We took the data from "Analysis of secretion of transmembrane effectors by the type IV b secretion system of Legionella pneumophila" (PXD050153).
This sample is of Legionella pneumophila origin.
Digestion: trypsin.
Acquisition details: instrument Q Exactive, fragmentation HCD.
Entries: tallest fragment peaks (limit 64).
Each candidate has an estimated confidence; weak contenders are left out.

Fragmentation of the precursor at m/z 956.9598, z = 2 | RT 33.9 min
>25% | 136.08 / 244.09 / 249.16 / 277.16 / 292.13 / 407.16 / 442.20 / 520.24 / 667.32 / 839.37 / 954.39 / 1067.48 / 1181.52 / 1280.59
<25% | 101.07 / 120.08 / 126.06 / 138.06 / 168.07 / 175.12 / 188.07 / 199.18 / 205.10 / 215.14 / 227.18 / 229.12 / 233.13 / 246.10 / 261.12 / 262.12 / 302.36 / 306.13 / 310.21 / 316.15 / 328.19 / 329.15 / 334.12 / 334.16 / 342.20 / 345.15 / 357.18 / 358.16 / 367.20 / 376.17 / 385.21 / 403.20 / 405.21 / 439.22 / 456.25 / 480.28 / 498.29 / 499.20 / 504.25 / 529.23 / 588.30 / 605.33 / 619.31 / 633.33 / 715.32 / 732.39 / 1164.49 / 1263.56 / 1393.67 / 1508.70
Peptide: LYQDIVNLDGDYTNNR, 0.99
Elemental formula: C82H125N23O30 | Calculated monoisotopic mass: 1911.8963 Da | Precursor mass error: +4.6 ppm | Intensity explained: 65% | Backbone bonds with an ion: 12 of 15 | Protein's organism: Legionella pneumophila | Order not fixed by the main ion series: L1-Y2, G10-D11
Peak labels:
101.07	immonium Q
136.08	immonium Y
175.12	y(1)
229.12	DI internal
244.09	QD internal
249.16	a(2)
277.16	b(2)
292.13	YQ internal
328.19	DIV internal
357.18	QDI internal
403.20	y(3)
405.21	b(3)
407.16	YQD internal
456.25	QDIV internal
504.25	y(4)
520.24	b(4)
605.33	a(5)
633.33	b(5)
667.32	y(5)
732.39	b(6)
839.37	y(7)
954.39	y(8)
1067.48	y(9)
1164.49	y(10)-NH3
1181.52	y(10)
1263.56	y(11)-NH3
1280.59	y(11)
1393.67	y(12)
1508.70	y(13)